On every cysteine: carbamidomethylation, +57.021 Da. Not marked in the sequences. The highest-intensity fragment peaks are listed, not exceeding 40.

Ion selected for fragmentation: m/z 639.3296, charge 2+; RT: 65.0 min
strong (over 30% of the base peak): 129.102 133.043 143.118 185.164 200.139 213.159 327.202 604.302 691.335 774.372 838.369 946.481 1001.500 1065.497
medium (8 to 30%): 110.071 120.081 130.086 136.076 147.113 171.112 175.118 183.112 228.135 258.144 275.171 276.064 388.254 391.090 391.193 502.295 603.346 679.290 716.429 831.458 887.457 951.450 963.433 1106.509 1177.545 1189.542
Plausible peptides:
1. VINIM[Oxidation]SGGVSER - confident
PTMs: oxidation on M5 | Backbone bonds with an ion: 7 of 11 | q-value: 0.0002 | Neutral mass: 1276.645 Da | Residues whose order the peaks leave open: V1-I2, G7-V9, S10-E11
Annotated peaks: 175.118 = y1 +R | 391.193 = y3 +SE | 604.302 = y6 +GGV | 691.335 = y7 +S | 838.369 = y8 +M[Oxidation] | 951.450 = y9 +I | 1065.497 = y10 +N | 213.159 = b2 +VI | 327.202 = b3 +N | 887.457 = b9 | 774.372 = y8-64 | 1001.500 = y10-64 | 185.164 = a2 | 200.139 = IN-28 internal | 228.135 = IN internal

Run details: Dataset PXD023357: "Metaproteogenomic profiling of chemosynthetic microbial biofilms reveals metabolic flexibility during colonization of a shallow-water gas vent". Peptides were generated by digestion with trypsin.